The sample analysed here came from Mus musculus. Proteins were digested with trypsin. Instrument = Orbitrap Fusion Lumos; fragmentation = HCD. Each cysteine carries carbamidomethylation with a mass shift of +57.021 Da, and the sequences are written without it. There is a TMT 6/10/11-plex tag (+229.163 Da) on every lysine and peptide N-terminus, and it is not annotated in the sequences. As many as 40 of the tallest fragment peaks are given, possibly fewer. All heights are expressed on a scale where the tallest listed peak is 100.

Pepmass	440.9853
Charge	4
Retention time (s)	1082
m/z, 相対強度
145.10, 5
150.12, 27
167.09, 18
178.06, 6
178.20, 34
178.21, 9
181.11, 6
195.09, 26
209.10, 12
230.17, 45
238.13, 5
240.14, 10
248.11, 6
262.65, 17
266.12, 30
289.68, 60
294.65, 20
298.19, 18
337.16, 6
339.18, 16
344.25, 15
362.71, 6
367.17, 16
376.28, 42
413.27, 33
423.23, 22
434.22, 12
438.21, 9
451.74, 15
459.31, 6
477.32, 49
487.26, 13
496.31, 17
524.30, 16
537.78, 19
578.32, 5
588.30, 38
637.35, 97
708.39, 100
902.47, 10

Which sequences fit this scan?
PNM[+15.9949]VTAGHACTK (98%)

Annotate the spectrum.
y4 at 708.39; y3 at 637.35; y2 at 477.32; tag ion at 230.17; y1 at 376.28; b3 at 588.30; a2 at 413.27; int AGH at 266.12; int GH at 195.09; y5 2+ at 423.23; y8 2+ at 537.78; int GH-CO at 167.09; b3-CH4SO at 524.30; int TAGH at 367.17; y6 2+ at 451.74; y7 2+ at 487.26; int HA at 209.10; y6 at 902.47; int HA-CO at 181.11; int AGHA at 337.16; y2-H2O at 459.31; y9-H2O 2+ at 578.32

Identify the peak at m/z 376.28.
The signal at m/z 376.28 corresponds to y1, namely the last residue (K), charge 1+.

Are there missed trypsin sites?
None were missed.

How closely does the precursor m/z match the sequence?
The calculated m/z is 440.9852, so the error is +0.3 ppm.

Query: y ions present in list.
y1, y2, y3, y4, y5, y6, y7 and y8.